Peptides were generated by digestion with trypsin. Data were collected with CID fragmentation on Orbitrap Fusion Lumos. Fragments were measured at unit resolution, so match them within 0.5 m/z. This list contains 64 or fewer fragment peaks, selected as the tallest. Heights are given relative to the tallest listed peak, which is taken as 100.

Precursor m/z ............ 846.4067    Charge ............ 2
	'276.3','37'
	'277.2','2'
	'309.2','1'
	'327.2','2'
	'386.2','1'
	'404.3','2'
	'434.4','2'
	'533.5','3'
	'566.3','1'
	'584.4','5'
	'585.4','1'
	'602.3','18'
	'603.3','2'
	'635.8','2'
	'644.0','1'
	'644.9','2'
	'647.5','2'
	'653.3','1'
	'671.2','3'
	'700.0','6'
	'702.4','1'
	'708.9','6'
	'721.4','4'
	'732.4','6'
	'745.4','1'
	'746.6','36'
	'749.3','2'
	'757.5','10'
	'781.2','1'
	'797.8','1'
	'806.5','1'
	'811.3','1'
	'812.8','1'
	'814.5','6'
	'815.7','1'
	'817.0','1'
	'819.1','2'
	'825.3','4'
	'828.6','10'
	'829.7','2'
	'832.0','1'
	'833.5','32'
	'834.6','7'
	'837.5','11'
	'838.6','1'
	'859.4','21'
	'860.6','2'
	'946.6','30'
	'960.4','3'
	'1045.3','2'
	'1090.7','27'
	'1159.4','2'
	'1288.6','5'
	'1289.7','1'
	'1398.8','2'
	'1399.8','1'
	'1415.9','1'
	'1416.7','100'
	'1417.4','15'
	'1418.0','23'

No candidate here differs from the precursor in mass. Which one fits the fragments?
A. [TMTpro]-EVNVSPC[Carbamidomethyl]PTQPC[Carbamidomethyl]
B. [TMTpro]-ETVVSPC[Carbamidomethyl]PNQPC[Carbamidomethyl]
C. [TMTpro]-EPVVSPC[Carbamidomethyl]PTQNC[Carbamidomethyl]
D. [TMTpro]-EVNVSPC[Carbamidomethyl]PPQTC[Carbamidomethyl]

Choice A ([TMTpro]-EVNVSPC[Carbamidomethyl]PTQPC[Carbamidomethyl]). Count of matched b and y ions: 15 for A, 5 for B, 2 for C and 11 for D.

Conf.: 99%
Fragment annotation:
| m/z | ion |
|---|---|
| 276.3 | y2 |
| 404.3 | y3 |
| 533.5 | b2 |
| 584.4 | y5-H2O |
| 602.3 | y5 |
| 603.3 | y5 M+1 |
| 647.5 | b3 |
| 746.6 | b4 |
| 833.5 | b5 |
| 834.6 | b5 M+1 |
| 837.5 | precursor-H2O²⁺ |
| 859.4 | y7 |
| 946.6 | y8 |
| 1090.7 | b7 |
| 1288.6 | b9 |
| 1289.7 | b9 M+1 |
| 1398.8 | b10-H2O |
| 1416.7 | b10 |